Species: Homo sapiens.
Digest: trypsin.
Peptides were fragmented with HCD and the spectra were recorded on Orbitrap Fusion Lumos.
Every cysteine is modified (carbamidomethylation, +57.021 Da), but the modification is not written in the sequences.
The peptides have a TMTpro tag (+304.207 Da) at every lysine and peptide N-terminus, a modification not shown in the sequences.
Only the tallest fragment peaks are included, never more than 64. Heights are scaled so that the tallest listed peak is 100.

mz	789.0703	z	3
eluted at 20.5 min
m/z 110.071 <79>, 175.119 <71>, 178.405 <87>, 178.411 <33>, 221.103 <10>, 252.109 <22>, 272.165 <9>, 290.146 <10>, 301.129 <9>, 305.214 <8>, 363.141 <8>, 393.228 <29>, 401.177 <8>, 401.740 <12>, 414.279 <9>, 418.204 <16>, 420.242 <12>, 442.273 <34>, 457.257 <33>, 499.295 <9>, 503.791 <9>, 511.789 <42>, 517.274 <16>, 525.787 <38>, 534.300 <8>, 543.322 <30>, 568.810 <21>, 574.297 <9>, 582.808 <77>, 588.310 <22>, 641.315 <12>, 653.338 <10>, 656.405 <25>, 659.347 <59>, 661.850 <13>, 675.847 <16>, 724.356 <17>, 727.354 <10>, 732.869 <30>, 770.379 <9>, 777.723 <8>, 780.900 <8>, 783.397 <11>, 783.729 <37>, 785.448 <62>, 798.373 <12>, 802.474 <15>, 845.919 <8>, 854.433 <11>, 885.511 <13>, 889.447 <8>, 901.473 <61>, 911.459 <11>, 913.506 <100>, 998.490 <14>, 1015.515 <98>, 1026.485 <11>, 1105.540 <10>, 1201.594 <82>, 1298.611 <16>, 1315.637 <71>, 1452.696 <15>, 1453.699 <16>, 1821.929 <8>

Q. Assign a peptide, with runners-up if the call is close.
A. HTLEQHNWNIEAAVQDR
Reliability: 99%

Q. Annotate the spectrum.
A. 110.071 [H immonium], 175.119 [y1], 252.109 [int(HN)], 272.165 [b2++], 290.146 [y2], 301.129 [int(NW)], 305.214 [cleaved tag], 393.228 [b4++], 401.177 [y3-NH3], 414.279 [a1], 418.204 [y3], 442.273 [b1], 457.257 [b5++], 517.274 [y4], 525.787 [b6++], 543.322 [b2], 574.297 [b7-NH3++], 582.808 [b7++], 588.310 [y5], 656.405 [b3], 659.347 [y6], 675.847 [b8++], 724.356 [b9-NH3++], 732.869 [b9++], 770.379 [y7-H2O], 780.900 [b10-NH3++], 783.397 [precursor-NH3+++], 785.448 [b4], 885.511 [a5], 889.447 [b12++], 901.473 [y8], 913.506 [b5], 998.490 [y9-NH3], 1015.515 [y9], 1201.594 [y10], 1298.611 [y11-NH3], 1315.637 [y11], 1452.696 [y12], 1453.699 [y12 isotope]

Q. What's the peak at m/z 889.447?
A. At m/z 889.447: b12++, corresponding to the first 12 residues (HTLEQHNWNIEA), charge 2+.

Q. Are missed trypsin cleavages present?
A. Zero.

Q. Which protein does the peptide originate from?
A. FAS-associated factor 2 (FAF2, Q96CS3), residues 34 to 50.